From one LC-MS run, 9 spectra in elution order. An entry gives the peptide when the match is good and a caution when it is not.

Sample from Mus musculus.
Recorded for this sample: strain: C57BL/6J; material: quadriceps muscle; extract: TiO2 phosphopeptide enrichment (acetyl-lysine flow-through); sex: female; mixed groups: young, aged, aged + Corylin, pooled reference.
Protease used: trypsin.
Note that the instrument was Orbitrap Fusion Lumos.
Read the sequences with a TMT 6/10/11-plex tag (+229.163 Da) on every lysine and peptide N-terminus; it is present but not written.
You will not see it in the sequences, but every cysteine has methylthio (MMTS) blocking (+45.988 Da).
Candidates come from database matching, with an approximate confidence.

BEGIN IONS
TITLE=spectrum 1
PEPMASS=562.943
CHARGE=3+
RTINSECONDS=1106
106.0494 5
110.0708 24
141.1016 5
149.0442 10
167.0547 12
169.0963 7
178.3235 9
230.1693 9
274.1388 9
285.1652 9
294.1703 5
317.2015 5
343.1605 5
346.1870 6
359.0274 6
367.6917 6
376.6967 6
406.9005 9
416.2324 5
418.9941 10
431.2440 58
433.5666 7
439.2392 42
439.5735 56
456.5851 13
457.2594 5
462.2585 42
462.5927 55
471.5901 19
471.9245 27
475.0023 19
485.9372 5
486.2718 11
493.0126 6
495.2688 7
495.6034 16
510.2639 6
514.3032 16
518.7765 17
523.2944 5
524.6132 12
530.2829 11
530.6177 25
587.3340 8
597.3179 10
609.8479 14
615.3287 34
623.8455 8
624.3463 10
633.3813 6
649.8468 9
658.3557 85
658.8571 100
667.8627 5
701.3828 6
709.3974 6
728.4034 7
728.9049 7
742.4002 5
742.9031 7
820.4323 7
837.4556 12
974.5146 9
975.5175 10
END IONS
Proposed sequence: SNPSHQRPLS[+79.9663]PAS - 0.99
PTMs: phosphorylation on S10 | Explained intensity: 46% | Bonds covered: 8 of 12 | Source protein: Muscular LMNA-interacting protein (Mlip, Q5FW52) | Precursor neutral mass: 1685.807 Da | Cleavage: one end was not made by the enzyme
What each peak is: 106.05 -> y1, 110.07 -> H immonium, 230.17 -> tag ion, 274.14 -> y3, 317.20 -> b1, 343.16 -> y4-H3PO4, 367.69 -> b5-H2O 2+, 376.70 -> b5 2+, 431.24 -> b2, 510.26 -> b7-NH3 2+, 518.78 -> b7 2+, 530.28 -> prec-H3PO4 3+, 587.33 -> a4, 597.32 -> b4-H2O, 615.33 -> b4, 623.85 -> b9 2+, 624.35 -> b9 2+ isotope, 658.36 -> b10-H3PO4 2+, 658.86 -> b10-H3PO4 2+ isotope, 709.40 -> y7-H3PO4, 742.40 -> b12-H3PO4 2+, 742.90 -> b12-H3PO4 2+ isotope, 837.46 -> y8-H3PO4, 974.51 -> y9-H3PO4, 975.52 -> y9-H3PO4 isotope

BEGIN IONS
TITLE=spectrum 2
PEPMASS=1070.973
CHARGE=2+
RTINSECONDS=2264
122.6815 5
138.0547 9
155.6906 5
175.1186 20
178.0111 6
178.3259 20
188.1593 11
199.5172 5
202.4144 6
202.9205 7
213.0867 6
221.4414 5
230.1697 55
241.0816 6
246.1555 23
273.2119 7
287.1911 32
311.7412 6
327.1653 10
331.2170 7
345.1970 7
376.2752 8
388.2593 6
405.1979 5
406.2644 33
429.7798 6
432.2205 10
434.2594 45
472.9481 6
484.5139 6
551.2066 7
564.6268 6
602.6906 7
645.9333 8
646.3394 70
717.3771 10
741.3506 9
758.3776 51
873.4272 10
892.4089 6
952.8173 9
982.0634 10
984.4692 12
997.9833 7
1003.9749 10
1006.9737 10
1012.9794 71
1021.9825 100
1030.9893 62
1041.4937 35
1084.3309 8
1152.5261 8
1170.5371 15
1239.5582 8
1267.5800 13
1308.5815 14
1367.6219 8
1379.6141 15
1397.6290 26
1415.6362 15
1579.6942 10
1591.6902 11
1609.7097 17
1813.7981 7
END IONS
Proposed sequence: GFPDASS[+79.9663]EGPEPTQGEAR - 0.80; GFPDAS[+79.9663]SEGPEPTQGEAR - 0.15
The fragments leave the site open.
Source protein: Caveolae-associated protein 1 (Cavin1, O54724) | Precursor neutral mass: 2139.931 Da
What each peak is for the leading candidate: 175.12 -> y1, 213.09 -> int. PD, 230.17 -> tag ion, 246.16 -> y2, 287.19 -> b1, 327.17 -> int. PTQ, 406.26 -> a2, 432.22 -> y4, 434.26 -> b2, 646.34 -> b4, 717.38 -> b5, 741.35 -> y7-NH3, 758.38 -> y7, 873.43 -> b7-H3PO4, 984.47 -> y9, 1021.98 -> prec-H3PO4 2+, 1041.49 -> y10, 1152.53 -> y11-H2O, 1170.54 -> y11, 1239.56 -> y12-H3PO4, 1397.63 -> y14-H3PO4, 1609.71 -> y16-H3PO4

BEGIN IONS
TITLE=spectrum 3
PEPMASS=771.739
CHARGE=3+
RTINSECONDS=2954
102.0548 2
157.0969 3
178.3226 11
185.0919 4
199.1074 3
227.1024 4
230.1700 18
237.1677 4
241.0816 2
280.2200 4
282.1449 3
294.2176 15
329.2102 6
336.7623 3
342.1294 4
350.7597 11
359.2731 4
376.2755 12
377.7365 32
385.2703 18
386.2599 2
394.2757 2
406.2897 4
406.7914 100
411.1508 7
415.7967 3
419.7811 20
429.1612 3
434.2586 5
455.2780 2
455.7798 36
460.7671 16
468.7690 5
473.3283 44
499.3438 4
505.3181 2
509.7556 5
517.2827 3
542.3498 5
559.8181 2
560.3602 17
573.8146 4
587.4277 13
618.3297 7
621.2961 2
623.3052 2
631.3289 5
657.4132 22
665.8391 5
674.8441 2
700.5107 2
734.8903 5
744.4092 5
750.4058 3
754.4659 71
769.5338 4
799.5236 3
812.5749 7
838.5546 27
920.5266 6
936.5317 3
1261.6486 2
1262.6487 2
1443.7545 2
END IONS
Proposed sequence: KLSCPEDS[+79.9663]LPPSPK selected as M+2 - 0.65; KLS[+79.9663]CPEDSLPPSPK selected as M+2 - 0.30
The fragments leave the site open.
Source protein: Transforming, acidic coiled-coil containing protein 2 (Tacc2, E9Q8T1) | Precursor neutral mass: 2312.195 Da (M+2 peak)
What each peak is for the leading candidate: 102.05 -> E immonium, 157.10 -> int. PS-CO, 185.09 -> int. PS, 199.11 -> int. PE-CO, 227.10 -> int. PE, 230.17 -> tag ion, 237.17 -> y2 2+, 282.14 -> int. PPS, 294.22 -> b1 2+, 329.21 -> y4 2+, 342.13 -> int. PED, 350.76 -> b2 2+, 376.28 -> y1, 377.74 -> y5 2+, 385.27 -> b3-H2O 2+, 394.28 -> b3 2+, 468.77 -> b4 2+, 473.33 -> y2, 542.35 -> y3-H2O, 560.36 -> y3, 587.43 -> b1, 657.41 -> y4, 700.51 -> b2, 754.47 -> y5, 769.53 -> b3-H2O, 936.53 -> b4

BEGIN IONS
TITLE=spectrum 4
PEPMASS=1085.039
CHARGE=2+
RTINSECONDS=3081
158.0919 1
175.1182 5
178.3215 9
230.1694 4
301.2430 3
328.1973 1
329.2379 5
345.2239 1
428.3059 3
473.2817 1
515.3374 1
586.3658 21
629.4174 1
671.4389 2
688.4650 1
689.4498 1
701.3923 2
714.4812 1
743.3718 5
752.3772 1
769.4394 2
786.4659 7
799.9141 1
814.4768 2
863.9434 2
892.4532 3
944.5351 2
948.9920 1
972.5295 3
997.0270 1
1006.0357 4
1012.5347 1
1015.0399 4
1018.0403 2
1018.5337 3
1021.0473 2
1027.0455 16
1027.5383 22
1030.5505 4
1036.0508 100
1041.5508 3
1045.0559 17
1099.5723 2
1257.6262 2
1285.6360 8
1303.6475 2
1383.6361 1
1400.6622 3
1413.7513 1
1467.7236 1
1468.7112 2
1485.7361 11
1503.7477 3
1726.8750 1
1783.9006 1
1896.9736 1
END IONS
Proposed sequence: VVSRN[+0.9840]GES[+79.9663]SELDLQGIR - 0.90
PTMs: deamidation on N5 and phosphorylation on S8 | Explained intensity: 69% | Bonds covered: 13 of 16 | Source protein: Protein canopy homolog 2 (Cnpy2, Q9QXT0) | Precursor neutral mass: 2168.063 Da
What each peak is: 158.09 -> y1-NH3, 175.12 -> y1, 230.17 -> tag ion, 301.24 -> a1, 328.20 -> y3-NH3, 329.24 -> b1, 345.22 -> y3, 428.31 -> b2, 473.28 -> y4, 515.34 -> b3, 586.37 -> y5, 671.44 -> b4, 701.39 -> y6, 743.37 -> b12-H3PO4 2+, 769.44 -> b5-NH3, 786.47 -> b5, 799.91 -> b13-H3PO4 2+, 814.48 -> y7, 863.94 -> b14-H3PO4 2+, 892.45 -> b15-H3PO4 2+, 944.54 -> a7, 948.99 -> b16-H3PO4 2+, 972.53 -> b7, 1012.53 -> y9-H2O, 1030.55 -> y9, 1036.05 -> prec-H3PO4 2+, 1041.55 -> b8-H3PO4, 1099.57 -> y10-H3PO4, 1257.63 -> b10-H3PO4, 1285.64 -> y12-H3PO4, 1400.66 -> y13-H3PO4, 1485.74 -> b12-H3PO4, 1726.88 -> b14-H3PO4, 1783.90 -> b15-H3PO4, 1896.97 -> b16-H3PO4

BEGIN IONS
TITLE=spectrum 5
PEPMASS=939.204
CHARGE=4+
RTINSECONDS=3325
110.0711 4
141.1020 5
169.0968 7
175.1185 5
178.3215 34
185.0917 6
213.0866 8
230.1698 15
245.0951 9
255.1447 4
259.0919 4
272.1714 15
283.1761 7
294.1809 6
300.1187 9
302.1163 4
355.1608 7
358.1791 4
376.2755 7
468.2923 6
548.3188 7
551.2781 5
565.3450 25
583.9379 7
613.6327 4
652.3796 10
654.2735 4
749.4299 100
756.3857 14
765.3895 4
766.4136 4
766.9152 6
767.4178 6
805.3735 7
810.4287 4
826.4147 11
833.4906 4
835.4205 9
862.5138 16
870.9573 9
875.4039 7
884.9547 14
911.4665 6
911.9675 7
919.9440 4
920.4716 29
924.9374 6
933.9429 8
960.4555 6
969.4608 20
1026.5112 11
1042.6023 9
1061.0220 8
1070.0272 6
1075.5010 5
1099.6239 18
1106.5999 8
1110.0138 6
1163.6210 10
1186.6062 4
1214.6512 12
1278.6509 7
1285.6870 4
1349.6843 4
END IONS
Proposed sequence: TSLSSLRSEHSN[+0.9840]GT[+79.9663]VAPDSPAADGPM[+15.9949]LPSPPVPR - 0.90
PTMs: deamidation on N12, phosphorylation on T14 and oxidation on M26 | Explained intensity: 78% | Bonds covered: 15 of 33 | Source protein: Junctophilin-2 (Jph2, Q9ET78) | Precursor neutral mass: 3752.787 Da
What each peak is: 110.07 -> H immonium, 141.10 -> int. AP-CO, 169.10 -> int. AP, 175.12 -> y1, 185.09 -> int. SP, 213.09 -> int. PD, 230.17 -> tag ion, 245.10 -> int. PM[+15.9949], 255.14 -> y2-NH3, 272.17 -> y2, 283.18 -> y5 2+, 294.18 -> int. PPV, 300.12 -> int. PDS, 302.12 -> int. GPM[+15.9949], 355.16 -> int. PAAD, 358.18 -> int. PM[+15.9949]L, 468.29 -> y4, 548.32 -> y5-NH3, 565.35 -> y5, 652.38 -> y6, 749.43 -> y7, 756.39 -> b12-H2O 2+, 765.39 -> b12 2+, 835.42 -> b14-H3PO4 2+, 862.51 -> y8, 875.40 -> b14-H2O 2+, 884.95 -> b15-H3PO4 2+, 920.47 -> b16-H3PO4 2+, 924.94 -> b15-H2O 2+, 933.94 -> b15 2+, 960.46 -> b16-H2O 2+, 969.46 -> b16 2+, 1026.51 -> b18-H3PO4 2+, 1042.60 -> y10-CH4SO, 1070.03 -> b19-H3PO4 2+, 1075.50 -> b18 2+, 1099.62 -> y11-CH4SO, 1106.60 -> y10, 1110.01 -> b19-H2O 2+, 1163.62 -> y11, 1214.65 -> y12-CH4SO, 1278.65 -> y12, 1285.69 -> y13-CH4SO, 1349.68 -> y13

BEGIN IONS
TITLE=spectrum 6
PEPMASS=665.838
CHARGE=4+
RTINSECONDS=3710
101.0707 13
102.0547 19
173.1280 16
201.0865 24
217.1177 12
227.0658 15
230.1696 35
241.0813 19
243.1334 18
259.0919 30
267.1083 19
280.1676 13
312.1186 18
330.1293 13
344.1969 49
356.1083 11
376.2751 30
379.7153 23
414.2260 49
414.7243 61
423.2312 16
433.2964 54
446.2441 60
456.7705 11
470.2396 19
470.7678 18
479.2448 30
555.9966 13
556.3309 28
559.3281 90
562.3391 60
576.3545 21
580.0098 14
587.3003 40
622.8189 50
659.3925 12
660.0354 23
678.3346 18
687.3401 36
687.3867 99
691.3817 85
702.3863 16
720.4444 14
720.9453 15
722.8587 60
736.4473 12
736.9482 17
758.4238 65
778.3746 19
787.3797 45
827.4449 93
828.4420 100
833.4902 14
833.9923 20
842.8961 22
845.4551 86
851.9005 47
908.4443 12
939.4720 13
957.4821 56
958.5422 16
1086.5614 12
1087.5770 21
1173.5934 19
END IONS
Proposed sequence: unknown
Precursor neutral mass: 2659.323 Da

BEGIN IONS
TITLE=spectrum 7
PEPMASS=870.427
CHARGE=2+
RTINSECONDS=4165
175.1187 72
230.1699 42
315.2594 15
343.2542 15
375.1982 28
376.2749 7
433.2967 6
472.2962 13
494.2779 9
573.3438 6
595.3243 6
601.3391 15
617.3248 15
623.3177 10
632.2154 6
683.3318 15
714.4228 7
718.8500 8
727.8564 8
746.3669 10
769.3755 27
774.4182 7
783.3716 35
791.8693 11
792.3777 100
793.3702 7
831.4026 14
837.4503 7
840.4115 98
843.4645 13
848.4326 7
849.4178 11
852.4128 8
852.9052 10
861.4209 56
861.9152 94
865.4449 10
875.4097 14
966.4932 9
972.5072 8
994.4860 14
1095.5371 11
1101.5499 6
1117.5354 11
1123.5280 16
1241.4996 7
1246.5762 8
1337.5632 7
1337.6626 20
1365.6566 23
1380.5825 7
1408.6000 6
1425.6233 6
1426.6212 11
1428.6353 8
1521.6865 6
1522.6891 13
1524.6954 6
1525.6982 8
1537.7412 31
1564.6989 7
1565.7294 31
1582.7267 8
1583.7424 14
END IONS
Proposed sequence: IEELEEEIEAER and a sodium ion in place of a proton (+21.982 Da), position not fixed by the fragments - 0.45; IEELEEELEAER + a sodium ion in place of a proton (+21.982 Da) (site open) - 0.45
The I/L forms fit the peaks equally well.
Precursor neutral mass: 1738.839 Da
What each peak is for the leading candidate: 175.12 -> y1, 230.17 -> tag ion, 315.26 -> a1, 343.25 -> b1, 375.20 -> y3, 494.28 -> b2, 595.32 -> a3, 617.32 -> y5, 623.32 -> b3, 746.37 -> y6, 837.45 -> a5, 861.42 -> prec-H2O 2+, 861.92 -> prec-NH3 2+, 865.44 -> b5, 875.41 -> y7, 966.49 -> a6, 994.49 -> b6, 1095.54 -> a7, 1117.54 -> y9, 1123.53 -> b7, 1246.58 -> y10, 1337.66 -> a9, 1365.66 -> b9, 1380.58 -> y11-NH3, 1537.74 -> a11, 1565.73 -> b11

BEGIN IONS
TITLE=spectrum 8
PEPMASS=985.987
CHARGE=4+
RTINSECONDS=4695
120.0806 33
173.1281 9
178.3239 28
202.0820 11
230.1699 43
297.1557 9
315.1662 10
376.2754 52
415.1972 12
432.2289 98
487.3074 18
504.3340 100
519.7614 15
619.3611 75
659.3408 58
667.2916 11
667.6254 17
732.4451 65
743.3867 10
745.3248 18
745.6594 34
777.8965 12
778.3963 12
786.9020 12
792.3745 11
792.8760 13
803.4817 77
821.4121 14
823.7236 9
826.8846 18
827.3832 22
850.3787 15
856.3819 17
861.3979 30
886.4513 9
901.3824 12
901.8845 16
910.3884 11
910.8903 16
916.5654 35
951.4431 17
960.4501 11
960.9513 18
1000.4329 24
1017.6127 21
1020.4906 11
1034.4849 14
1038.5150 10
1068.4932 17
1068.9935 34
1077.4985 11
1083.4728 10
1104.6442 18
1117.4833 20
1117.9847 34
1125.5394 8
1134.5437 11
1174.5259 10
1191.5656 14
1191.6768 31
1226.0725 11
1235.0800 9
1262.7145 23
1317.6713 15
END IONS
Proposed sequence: SN[+0.9840]PS[+79.9663]HQRPLSPASCPTFSLNSLASSTLALDQK selected as M+1 - 0.90
PTMs: deamidation on N2 and phosphorylation on S4 | Explained intensity: 54% | Bonds covered: 11 of 31 | Source protein: Muscular LMNA-interacting protein (Mlip, Q5FW52) | Precursor neutral mass: 3939.919 Da (M+1 peak)
What each peak is: 120.08 -> F immonium, 202.08 -> int. NS, 230.17 -> tag ion, 297.16 -> int. SLN-H2O, 315.17 -> int. SLN, 376.28 -> y1, 432.23 -> b2, 487.31 -> y2-NH3, 504.33 -> y2, 619.36 -> y3, 732.45 -> y4, 803.48 -> y5, 826.88 -> b13-NH3 2+, 827.38 -> b13-NH3 2+ isotope, 901.38 -> b14-NH3 2+, 901.88 -> b14-NH3 2+ isotope, 916.57 -> y6, 1000.43 -> b16-NH3 2+, 1017.61 -> y7, 1104.64 -> y8, 1191.68 -> y9, 1262.71 -> y10

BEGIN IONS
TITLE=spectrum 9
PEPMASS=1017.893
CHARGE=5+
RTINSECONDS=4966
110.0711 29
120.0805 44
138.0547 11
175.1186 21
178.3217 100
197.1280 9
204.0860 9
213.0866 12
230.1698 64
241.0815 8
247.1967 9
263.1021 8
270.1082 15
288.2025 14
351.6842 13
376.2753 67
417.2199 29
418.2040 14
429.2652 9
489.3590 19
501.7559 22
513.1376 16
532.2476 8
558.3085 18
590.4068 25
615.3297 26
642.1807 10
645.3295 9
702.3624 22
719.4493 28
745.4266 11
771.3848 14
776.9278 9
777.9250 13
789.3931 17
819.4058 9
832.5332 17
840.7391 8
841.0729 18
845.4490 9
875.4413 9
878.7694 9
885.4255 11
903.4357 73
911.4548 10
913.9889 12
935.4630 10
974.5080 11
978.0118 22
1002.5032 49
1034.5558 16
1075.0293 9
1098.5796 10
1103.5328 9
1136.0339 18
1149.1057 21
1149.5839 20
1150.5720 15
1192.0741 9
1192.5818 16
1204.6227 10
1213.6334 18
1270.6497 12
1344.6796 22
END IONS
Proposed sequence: AGAEGSSNVFS[+79.9663]MFDQTQIQEFKEAFT[+79.9663]VIDQNRDGIIDK selected as M+2 - 0.20; AGAEGSSNVFSMFDQT[+79.9663]QIQEFKEAFT[+79.9663]VIDQNRDGIIDK selected as M+2 - 0.15; AGAEGSSNVFS[+79.9663]MFDQT[+79.9663]QIQEFKEAFTVIDQNRDGIIDK selected as M+2 - 0.15
The fragments leave the site open.
Precursor neutral mass: 5084.429 Da (M+2 peak)
What each peak is for the leading candidate: 120.08 -> F immonium, 230.17 -> tag ion, 376.28 -> y1, 429.27 -> b3, 558.31 -> b4, 615.33 -> b5, 702.36 -> b6, 771.38 -> b7-H2O, 789.39 -> b7, 875.44 -> a8, 885.43 -> b8-H2O, 903.44 -> b8, 974.51 -> a9, 1002.50 -> b9